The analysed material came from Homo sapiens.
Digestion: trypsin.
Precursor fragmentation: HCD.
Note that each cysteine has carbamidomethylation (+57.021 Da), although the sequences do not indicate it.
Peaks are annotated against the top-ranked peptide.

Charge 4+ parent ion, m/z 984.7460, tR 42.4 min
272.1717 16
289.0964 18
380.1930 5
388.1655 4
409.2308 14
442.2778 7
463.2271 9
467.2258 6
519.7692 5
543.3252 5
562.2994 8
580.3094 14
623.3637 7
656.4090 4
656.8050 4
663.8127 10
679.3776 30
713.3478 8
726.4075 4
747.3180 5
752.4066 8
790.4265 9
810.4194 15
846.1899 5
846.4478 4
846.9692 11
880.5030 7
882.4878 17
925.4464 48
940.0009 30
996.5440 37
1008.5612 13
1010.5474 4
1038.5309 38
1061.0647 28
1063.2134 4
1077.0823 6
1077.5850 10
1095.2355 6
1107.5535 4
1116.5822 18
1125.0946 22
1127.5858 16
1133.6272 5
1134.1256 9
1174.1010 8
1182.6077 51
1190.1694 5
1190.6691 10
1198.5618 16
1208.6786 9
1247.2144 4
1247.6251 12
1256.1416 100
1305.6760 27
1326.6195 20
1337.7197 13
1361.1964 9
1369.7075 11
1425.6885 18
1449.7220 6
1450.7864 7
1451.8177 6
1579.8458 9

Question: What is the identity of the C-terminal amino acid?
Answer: That is arginine (R).

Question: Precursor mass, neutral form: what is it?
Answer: First m/z − 1.00728, then × 4: 3934.955 Da.

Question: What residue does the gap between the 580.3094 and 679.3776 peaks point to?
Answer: The residue mass of valine (V) is 99.0684, which matches the gap of 99.0682.

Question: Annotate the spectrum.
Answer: 1256.1416 y21++; 1182.6077 y20++; 925.4464 b8+; 1038.5309 b9+; 996.5440 y17++; 940.0009 y16++; 679.3776 b6+; 1061.0647 y18++; 1305.6760 y22++; 1125.0946 y19++; 1326.6195 b11+; 1116.5822 y19-NH3++; 289.0964 internal CQ; 1425.6885 b12+; 882.4878 y15++; 272.1717 y2+; 1198.5618 b10+; 810.4194 b7+; 409.2308 y3+; 580.3094 b5+; 1337.7197 y11+; 1008.5612 y8+; 1247.6251 y21-NH3++; 1369.7075 y23++; 846.9692 y14++; 663.8127 b11++; 1190.6691 y10-H2O+; 463.2271 b8++; 1208.6786 y10+; 1579.8458 y13+; 1361.1964 y23-NH3++; 790.4265 y13++; 562.2994 b5-H2O+; 713.3478 b12++; 1174.1010 y20-NH3++; 752.4066 y6+; 880.5030 y7+; 623.3637 y5+; 1449.7220 y24++; 467.2258 b4+; 519.7692 b9++; 380.1930 b3+; 388.1655 internal CQV

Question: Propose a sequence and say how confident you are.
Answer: IHESIVMDLCQVFDQELDALEIETVQKETIHPR
Confidence: 0.99

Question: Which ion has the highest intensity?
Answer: The peak at m/z 1256.1416 belongs to y21++, i.e. the last 21 residues (FDQELDALEIETVQKETIHPR), charge 2+.

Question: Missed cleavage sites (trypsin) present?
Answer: Count: 1. Location: after K27.